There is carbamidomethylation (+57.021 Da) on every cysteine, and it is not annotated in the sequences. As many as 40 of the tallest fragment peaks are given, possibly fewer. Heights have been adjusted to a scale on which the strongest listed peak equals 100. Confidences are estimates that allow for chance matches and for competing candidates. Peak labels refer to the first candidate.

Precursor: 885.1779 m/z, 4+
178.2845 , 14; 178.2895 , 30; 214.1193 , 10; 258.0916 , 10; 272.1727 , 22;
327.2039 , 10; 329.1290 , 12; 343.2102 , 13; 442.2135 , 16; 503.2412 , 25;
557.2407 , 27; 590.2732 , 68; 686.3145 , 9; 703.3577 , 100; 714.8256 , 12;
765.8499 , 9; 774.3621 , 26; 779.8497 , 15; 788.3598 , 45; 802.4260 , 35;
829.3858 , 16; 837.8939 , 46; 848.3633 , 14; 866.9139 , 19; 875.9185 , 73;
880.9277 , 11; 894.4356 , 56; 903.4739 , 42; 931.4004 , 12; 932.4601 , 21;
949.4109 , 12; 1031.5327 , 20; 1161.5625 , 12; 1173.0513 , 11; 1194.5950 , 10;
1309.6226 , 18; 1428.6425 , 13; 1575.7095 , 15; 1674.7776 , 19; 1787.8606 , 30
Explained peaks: {"214.1193": "b2", "258.0916": "PC internal", "272.1727": "y2", "327.2039": "b3", "329.1290": "PCA internal", "343.2102": "y3", "442.2135": "LPCA internal", "503.2412": "y4", "557.2407": "PCAID internal", "590.2732": "y5", "686.3145": "b12^2", "703.3577": "y6", "714.8256": "b13^2", "779.8497": "b14-17^2", "788.3598": "b14^2", "802.4260": "y7", "829.3858": "b15-17^2", "837.8939": "b15^2", "866.9139": "y15-18^2", "875.9185": "y15^2", "880.9277": "precursor-17^4", "894.4356": "b16^2", "903.4739": "y8", "932.4601": "y16^2", "1031.5327": "y9", "1194.5950": "y10", "1309.6226": "y11", "1428.6425": "b13", "1575.7095": "b14", "1674.7776": "b15", "1787.8606": "b16"}
Top candidate: VNLIGEHTDYNDGFVLPCAIDYQTVISCAPR (99%)
Formula: C155H237N41O50S2 | Precursor mass error: +3.4 ppm | Matched intensity: 86% | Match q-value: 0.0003 | Protein: Galactokinase (galK, P0A6T4) | Protein positions: 29-59 | Order not fixed by the main ion series: V1-N2, I4-D12, P17-I20, P30-R31

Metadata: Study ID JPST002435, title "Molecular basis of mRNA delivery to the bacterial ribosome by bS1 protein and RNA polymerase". Species sampled: Escherichia coli. The study examines how the 30S ribosomal subunit is recruited to mRNAs by ribosomal protein bS1 and RNA polymerase, combining cryo-EM, single-molecule fluorescence and whole-cell cross-linking mass spectrometry. These runs are peptide size-exclusion fractions of one cross-linked E. coli sample enriched by RNA polymerase (RpoB) pull-down, each injected once or twice. Conditions of this sample: fraction: peptide SEC fraction 5. Peptides were generated by digestion with trypsin. Instrument used: Orbitrap Fusion Lumos. Fragmentation used: HCD.